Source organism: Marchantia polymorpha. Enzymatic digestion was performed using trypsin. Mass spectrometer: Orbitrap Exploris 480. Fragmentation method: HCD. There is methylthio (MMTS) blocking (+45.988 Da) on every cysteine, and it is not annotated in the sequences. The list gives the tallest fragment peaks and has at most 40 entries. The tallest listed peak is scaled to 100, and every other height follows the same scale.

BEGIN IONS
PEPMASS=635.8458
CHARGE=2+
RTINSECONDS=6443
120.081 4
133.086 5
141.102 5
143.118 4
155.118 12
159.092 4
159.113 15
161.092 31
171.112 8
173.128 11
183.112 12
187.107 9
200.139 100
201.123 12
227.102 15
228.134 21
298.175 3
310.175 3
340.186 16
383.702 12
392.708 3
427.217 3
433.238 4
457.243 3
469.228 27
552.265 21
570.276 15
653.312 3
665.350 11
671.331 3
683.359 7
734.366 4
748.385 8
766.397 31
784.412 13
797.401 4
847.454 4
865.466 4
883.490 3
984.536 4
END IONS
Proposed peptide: NIPELETITVAA
Estimated confidence: 50%
Precursor neutral mass: 1269.677 Da
What each peak is: 161.092 -> y2, 200.139 -> a2, 228.134 -> b2, 340.186 -> internal IPE, 469.228 -> internal PELE, 570.276 -> internal PELET, 683.359 -> internal PELETI, 797.401 -> b7